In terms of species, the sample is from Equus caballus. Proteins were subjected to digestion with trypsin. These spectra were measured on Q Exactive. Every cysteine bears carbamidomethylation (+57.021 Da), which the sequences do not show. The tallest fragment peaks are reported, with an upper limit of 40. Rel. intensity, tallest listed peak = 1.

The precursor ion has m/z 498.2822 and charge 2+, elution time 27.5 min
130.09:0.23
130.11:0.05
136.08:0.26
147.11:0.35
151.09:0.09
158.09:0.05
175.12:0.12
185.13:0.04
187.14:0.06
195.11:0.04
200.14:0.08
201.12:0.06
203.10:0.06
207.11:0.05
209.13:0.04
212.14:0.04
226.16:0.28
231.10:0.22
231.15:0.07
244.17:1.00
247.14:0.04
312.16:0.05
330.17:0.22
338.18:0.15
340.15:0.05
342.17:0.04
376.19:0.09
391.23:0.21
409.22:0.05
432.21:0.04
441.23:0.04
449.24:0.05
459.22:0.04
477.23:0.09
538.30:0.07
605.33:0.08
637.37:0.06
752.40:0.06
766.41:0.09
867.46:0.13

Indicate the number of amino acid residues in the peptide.
Its length is 8 residues.

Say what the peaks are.
y1-NH3 at 130.09, y1 at 147.11, int TE-CO at 203.10, b2-H2O at 212.14, y2-H2O at 226.16, int TE at 231.10, y2 at 244.17, int VF at 247.14, int TEV-H2O at 312.16, int TEV at 330.17, b3-NH3 at 342.17, int EVF at 376.19, y3 at 391.23, b4-NH3 at 441.23, int TEVF at 477.23, y4 at 538.30, b5 at 605.33, y5 at 637.37, b6 at 752.40, y6 at 766.41, y7 at 867.46

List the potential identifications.
* KTEVFFPK, probability 0.99

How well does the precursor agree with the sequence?
Calculation gives m/z 498.2817, hence an error of +1.1 ppm.

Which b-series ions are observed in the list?
b5 and b6.